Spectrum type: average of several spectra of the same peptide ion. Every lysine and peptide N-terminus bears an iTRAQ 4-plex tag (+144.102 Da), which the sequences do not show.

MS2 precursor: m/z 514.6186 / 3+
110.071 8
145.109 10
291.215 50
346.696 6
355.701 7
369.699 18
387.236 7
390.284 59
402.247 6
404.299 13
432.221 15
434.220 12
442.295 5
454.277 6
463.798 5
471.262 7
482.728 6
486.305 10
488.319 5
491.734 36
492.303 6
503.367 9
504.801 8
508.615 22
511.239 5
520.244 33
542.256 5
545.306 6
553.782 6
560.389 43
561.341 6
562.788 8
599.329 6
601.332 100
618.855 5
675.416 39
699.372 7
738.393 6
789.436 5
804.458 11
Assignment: IEVDHEDGIVK
Est. probability: 99%
PTMs: only the fixed ones; Molecular formula: C62[13C]6H112N16[15N]2O22; Theoretical neutral mass: 1540.8341 Da; Bonds covered: 9 of 10; Order taken from the database: I1-E2
Marked peaks: 601.33 = b4; 390.28 = y2; 291.22 = y1; 560.39 = y4; 675.42 = y5; 491.73 = b7^2+; 520.24 = b8^2+; 508.62 = precursor-H2O^3+; 369.70 = b5^2+; 434.22 = b6^2+; 804.46 = y6; 145.11 = cleaved tag; 486.31 = b3; 503.37 = y3; 110.07 = imm. H; 471.26 = y7^2+; 387.24 = b2; 482.73 = b7-H2O^2+; 738.39 = b5; 511.24 = b8-H2O^2+

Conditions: Species sampled: Plasmodium falciparum. Fragmentation type: HCD.